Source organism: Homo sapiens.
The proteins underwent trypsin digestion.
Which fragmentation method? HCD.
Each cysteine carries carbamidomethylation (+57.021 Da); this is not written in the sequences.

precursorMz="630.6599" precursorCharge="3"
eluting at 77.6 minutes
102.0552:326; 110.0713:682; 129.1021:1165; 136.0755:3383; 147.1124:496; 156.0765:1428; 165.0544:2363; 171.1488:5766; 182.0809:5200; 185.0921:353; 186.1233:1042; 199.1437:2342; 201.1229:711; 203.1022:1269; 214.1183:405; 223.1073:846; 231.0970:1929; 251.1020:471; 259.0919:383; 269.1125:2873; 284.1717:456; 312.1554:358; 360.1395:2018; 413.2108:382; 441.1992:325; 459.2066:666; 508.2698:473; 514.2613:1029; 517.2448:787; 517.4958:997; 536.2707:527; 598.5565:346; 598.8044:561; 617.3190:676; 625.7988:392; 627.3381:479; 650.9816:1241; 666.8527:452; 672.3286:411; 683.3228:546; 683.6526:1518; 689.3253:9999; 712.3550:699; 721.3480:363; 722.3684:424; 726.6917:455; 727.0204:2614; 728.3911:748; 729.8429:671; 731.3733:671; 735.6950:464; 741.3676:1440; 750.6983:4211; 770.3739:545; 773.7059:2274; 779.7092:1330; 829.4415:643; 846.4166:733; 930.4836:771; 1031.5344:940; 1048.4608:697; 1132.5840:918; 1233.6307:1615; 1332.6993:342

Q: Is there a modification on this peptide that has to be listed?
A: No, there is none to report.

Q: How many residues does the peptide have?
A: Peptide length = 17 residues.

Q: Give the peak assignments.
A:
156.0765 → y1 +H
284.1717 → y2 +K
413.2108 → y3 +E
514.2613 → y4 +T
728.3911 → y6 +TI
829.4415 → y7 +T
930.4836 → y8 +T
1031.5344 → y9 +T
1132.5840 → y10 +T
1233.6307 → y11 +T
617.3190 → y11²⁺
1332.6993 → y12 +V
666.8527 → y12²⁺
731.3733 → y13²⁺ +E
846.4166 → y15²⁺ +TE
199.1437 → b2 +VV
722.3684 → y13-H2O²⁺
171.1488 → a2
360.1395 → internal TEE
459.2066 → internal VTEE
102.0552 → E immonium
110.0713 → H immonium

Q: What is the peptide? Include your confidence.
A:
* VVTEEVTTTTTTITEKH [high]

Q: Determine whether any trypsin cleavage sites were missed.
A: It contains 1, located after K16.

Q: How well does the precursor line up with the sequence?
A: The expected m/z is 630.6616, making the error -2.7 ppm.

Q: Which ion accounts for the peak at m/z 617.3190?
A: The ion observed at m/z 617.3190 is y11²⁺. It represents the last 11 residues (TTTTTTITEKH), charge 2+.